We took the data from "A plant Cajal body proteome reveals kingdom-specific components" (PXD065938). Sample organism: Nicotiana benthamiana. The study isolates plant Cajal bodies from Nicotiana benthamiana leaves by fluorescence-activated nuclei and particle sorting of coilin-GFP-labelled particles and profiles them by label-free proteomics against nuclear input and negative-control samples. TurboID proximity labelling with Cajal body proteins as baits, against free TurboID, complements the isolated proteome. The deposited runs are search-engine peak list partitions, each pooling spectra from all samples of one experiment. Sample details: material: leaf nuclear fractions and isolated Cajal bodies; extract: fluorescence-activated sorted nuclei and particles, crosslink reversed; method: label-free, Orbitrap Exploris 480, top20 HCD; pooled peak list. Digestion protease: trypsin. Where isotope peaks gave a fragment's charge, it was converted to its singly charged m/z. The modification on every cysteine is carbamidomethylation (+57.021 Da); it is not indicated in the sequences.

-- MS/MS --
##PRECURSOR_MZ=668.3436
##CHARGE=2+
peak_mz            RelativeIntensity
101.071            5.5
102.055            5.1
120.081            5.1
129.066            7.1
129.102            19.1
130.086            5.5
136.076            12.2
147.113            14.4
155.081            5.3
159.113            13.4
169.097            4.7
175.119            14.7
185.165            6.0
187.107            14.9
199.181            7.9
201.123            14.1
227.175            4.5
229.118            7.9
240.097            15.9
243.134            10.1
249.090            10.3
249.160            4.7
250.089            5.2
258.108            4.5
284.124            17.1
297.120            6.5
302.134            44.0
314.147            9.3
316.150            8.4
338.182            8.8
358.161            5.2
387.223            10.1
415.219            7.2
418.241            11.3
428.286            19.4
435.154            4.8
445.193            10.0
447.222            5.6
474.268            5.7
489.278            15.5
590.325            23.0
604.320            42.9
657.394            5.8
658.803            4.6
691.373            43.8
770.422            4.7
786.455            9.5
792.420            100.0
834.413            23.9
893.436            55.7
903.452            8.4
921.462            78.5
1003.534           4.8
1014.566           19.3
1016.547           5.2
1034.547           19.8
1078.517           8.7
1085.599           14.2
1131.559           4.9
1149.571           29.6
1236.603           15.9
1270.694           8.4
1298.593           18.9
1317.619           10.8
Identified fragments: y1 = 175.12 | y4 = 418.24 | y5 = 489.28 | y6 = 590.33 | y7 = 691.37 | y8 = 792.42 | y9 = 921.46 | y10 = 1034.55 | y11 = 1149.57 | y12 = 1236.60 | b2 = 187.11 | b3 = 302.13 | b4 = 415.22 | y9-H2O = 903.45 | y11-H2O = 1131.56 | b2-H2O = 169.10 | b3-H2O = 284.12 | a2 = 159.11 | a4 = 387.22 | AG-CO internal = 101.07 | AG internal = 129.07 | DL-CO internal = 201.12 | DL internal = 229.12 | LE internal = 243.13 | SDL internal = 316.15 | DLE internal = 358.16 | SDLE internal = 445.19 | imm E = 102.06
ID: VSDLETTTAGSVR - very strong, 99%
Mods: none | Error: +3.6 ppm | Share of listed intensity explained: 57% | Observed mass: 1334.673 Da | Residues whose order the peaks leave open: G10-V12